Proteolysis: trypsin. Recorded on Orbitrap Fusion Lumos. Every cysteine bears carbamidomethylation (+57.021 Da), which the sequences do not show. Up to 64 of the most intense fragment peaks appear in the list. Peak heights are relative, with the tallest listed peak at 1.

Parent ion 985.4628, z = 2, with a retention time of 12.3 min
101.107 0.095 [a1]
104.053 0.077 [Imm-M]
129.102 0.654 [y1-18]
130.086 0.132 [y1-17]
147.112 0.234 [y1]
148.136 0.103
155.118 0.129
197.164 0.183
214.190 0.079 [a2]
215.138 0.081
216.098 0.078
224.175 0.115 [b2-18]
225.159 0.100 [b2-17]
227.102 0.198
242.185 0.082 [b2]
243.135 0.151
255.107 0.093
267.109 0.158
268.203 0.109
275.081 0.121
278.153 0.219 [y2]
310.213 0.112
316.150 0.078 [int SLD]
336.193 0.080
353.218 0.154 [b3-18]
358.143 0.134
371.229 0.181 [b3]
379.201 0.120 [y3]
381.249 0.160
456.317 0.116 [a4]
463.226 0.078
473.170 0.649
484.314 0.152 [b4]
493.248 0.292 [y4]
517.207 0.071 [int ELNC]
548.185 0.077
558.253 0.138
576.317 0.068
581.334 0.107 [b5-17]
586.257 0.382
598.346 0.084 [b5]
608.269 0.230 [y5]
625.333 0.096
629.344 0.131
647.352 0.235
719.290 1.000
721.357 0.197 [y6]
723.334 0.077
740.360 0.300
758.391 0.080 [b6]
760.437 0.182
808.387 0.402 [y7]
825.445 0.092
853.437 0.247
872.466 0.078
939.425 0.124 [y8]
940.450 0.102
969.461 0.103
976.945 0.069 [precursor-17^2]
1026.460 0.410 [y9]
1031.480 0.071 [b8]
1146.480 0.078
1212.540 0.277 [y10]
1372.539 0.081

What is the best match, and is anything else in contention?
KLELNCWSMSLDNTMK [high]

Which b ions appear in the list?
b2, b3, b4, b5, b6 and b8.

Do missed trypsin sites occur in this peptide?
1, namely after K1.

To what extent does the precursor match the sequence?
The error is +0.2 ppm relative to the theoretical m/z of 985.4626.